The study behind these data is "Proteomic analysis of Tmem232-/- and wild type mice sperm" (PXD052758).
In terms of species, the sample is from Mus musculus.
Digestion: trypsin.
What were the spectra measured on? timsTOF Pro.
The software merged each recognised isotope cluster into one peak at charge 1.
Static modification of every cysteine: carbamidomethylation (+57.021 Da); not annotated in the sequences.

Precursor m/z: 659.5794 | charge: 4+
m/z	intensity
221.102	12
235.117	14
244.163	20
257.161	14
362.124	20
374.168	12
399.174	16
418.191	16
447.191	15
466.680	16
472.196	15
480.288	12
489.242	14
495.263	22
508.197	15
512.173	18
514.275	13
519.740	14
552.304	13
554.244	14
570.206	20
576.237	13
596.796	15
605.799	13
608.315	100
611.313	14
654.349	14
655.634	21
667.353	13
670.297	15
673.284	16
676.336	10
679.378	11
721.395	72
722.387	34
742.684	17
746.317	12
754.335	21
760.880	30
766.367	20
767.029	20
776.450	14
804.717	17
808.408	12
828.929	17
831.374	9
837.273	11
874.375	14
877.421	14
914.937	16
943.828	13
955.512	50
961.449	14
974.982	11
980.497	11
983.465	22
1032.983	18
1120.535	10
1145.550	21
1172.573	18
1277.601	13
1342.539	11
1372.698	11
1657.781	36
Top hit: ILLAMEHGNHFSLGCPHLGYAAAR
Probability: 90%
Calculated monoisotopic mass: 2634.2948 Da
Intensity explained: 25%
Bond coverage: 6 of 23
Protein match: Sphingosine kinase 2 (Sphk2, Q9JIA7)
Protein positions: 547-570
Organism: Mus musculus
Stretches of unproven order: I1-F11, S12-L13, P16-H17, G19-R24
Matched peaks: 608.315 y6 | 721.395 y7 | 955.512 y9 | 760.880 b14++ | 1172.573 y11 | 877.421 y16-NH3++ | 1372.698 y13